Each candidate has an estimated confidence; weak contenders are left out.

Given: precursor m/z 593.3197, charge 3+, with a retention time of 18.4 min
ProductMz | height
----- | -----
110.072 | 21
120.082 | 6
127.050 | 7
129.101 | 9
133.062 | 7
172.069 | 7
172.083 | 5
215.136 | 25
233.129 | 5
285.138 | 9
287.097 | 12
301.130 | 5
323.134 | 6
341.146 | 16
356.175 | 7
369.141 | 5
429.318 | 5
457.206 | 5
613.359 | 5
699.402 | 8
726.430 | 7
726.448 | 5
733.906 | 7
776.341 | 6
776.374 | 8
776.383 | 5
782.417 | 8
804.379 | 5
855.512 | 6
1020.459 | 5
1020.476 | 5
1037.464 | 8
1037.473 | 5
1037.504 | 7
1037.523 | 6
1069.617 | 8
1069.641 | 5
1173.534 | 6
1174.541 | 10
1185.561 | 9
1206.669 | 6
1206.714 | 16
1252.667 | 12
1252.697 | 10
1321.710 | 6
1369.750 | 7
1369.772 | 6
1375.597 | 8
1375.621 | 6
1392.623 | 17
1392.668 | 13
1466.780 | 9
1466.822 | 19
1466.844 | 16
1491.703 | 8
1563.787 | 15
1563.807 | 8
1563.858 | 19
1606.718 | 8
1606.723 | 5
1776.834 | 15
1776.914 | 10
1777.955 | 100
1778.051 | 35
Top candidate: [-17.0265]-QSLPYHSQKLRLEPV - 99%
Modifications: cyclisation to pyroglutamate on the N-terminus
Precursor error: -8.4 ppm
Matched intensity: 34%
Bonds covered: 8 of 14
Protein match: B-cell receptor CD22 (CD22, P20273)
Protein positions: 635-649
Observed mass: 1776.937 Da
Ion assignments:
m/z 1777.955: p
m/z 215.136: y_2
m/z 110.072: Imm-H
m/z 1466.822: y_12
m/z 1206.714: y_10
m/z 782.417: b_13++
m/z 1563.807: b_13
m/z 733.906: y_12++
m/z 1369.750: y_11
m/z 1321.710: b_11
m/z 613.359: y_5
m/z 726.448: y_6
m/z 1069.641: y_9

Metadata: Origin (species): Homo sapiens. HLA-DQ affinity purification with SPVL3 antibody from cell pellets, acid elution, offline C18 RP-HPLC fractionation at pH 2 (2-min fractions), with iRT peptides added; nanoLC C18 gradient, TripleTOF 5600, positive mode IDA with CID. Experimental condition: run type: fraction series; strain: IHW09072; material: HLA-homozygous B lymphoblastoid cells; medium: RPMI with 15% fetal bovine serum and sodium pyruvate; extract: HLA-DQ-bound peptides (SPVL3 antibody affinity eluate); fraction: RP-HPLC fraction 21. These are peptides measured without any protease digest. Recorded on TripleTOF 5600.